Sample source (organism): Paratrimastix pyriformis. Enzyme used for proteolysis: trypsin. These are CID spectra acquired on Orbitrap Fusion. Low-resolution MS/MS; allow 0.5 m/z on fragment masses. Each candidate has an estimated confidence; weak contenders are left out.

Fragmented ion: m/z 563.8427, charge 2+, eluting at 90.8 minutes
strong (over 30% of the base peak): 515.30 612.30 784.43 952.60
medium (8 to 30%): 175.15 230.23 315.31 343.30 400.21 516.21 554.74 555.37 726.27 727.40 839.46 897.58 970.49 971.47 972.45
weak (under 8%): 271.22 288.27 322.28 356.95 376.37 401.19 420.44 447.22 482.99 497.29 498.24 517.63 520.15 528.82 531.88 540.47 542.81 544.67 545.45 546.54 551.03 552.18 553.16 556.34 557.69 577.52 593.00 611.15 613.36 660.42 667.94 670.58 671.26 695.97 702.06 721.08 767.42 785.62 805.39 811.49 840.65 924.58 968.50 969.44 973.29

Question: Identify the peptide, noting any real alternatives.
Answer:
  [TMT6plex]-LGDPVGALR - 0.98

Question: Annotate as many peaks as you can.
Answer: 175.15 y1 | 271.22 y2-NH3 | 288.27 y2 | 315.31 a1 | 343.30 b1 | 400.21 b2 | 401.19 b2 13C | 515.30 y5 or b3 | 554.74 precursor-H2O^2 | 612.30 y6 or b4 | 727.40 y7 | 767.42 y8-NH3 | 784.43 y8 | 785.62 y8 13C | 811.49 a7 | 839.46 b7 | 840.65 b7 13C | 924.58 a8 | 952.60 b8

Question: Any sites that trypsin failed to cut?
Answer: No missed sites.

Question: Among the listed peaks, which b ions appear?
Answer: b1, b2, b7 and b8.

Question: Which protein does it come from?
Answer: Cobalamin biosynthesis protein CobT (PAPYR_335, A0ABQ8UVF1), residues 215 to 223.

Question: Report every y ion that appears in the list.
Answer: y1, y2, y7 and y8.